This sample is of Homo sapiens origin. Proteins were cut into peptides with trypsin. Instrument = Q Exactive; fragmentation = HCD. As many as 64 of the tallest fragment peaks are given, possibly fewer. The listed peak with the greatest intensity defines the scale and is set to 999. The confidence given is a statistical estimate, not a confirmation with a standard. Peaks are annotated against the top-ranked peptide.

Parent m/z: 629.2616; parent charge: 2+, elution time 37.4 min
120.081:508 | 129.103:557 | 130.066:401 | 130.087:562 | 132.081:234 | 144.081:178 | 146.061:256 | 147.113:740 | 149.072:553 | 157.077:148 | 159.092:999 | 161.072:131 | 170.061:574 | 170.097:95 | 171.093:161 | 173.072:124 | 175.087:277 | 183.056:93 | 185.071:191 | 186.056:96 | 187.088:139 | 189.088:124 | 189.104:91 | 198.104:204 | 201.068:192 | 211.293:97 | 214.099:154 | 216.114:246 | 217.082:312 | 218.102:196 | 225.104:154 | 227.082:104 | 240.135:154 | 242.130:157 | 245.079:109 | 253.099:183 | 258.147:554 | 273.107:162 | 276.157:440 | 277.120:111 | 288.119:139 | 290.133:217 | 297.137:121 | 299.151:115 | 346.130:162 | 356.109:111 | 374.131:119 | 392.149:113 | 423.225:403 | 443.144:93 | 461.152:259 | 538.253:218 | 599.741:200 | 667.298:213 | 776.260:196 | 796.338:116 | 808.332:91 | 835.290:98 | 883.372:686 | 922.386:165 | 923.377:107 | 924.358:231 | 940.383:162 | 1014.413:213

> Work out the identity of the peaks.
y1+ 147.113, y2+ 276.157, y3+ 423.225, y4+ 538.253, y5+ 667.298, y6+ 796.338, y7+ 883.372, y8+ 1014.413, b6+ 835.290, y1-H2O+ 129.103, y1-NH3+ 130.087, y2-H2O+ 258.147, a1+ 216.114, int(EDF) 392.149, int(SEED) 461.152, immonium F 120.081, immonium W 159.092

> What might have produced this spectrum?
[Carbamidomethyl]-WMSEEDFEK (confidence 85%)

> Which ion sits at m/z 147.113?
At m/z 147.113 the ion is y1+, which denotes the last residue (K), charge 1+.

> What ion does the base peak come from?
For m/z 159.092, the assignment is immonium W: the immonium ion of tryptophan.

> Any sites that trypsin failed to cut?
No site was missed.

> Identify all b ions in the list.
b6.